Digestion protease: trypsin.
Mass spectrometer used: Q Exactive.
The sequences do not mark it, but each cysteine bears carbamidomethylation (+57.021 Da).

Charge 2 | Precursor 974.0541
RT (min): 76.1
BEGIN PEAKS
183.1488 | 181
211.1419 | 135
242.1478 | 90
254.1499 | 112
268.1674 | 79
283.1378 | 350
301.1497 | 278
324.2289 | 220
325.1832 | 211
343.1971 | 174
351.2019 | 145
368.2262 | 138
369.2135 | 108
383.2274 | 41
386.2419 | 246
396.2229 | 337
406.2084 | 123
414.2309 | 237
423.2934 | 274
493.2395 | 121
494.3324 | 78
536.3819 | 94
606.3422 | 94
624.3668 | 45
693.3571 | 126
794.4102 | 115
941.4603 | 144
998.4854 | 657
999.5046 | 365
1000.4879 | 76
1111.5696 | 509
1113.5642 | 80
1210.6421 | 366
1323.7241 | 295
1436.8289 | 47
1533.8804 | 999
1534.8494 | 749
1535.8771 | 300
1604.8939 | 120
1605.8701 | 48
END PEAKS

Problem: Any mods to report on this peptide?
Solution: No, there is none to report.

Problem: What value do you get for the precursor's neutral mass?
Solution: 1946.094 Da, found by subtracting 1.00728 from the m/z and multiplying the difference by 2.

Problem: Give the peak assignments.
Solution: 406.2084 y3 +CVK | 493.2395 y4 +S | 693.3571 y6 +SL | 794.4102 y7 +T | 941.4603 y8 +F | 998.4854 y9 +G | 1111.5696 y10 +L | 1210.6421 y11 +V | 1323.7241 y12 +L | 1604.8939 y15 +API | 242.1478 b3 +AGI | 343.1971 b4 +T | 414.2309 b5 +A | 624.3668 b7 +PI | 325.1832 b4-H2O | 396.2229 b5-H2O | 183.1488 internal-PI-CO | 211.1419 internal-PI | 383.2274 internal-ITAP | 423.2934 internal-PILV

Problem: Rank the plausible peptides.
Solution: AGITAPILVLGFTSLSCVK, near certain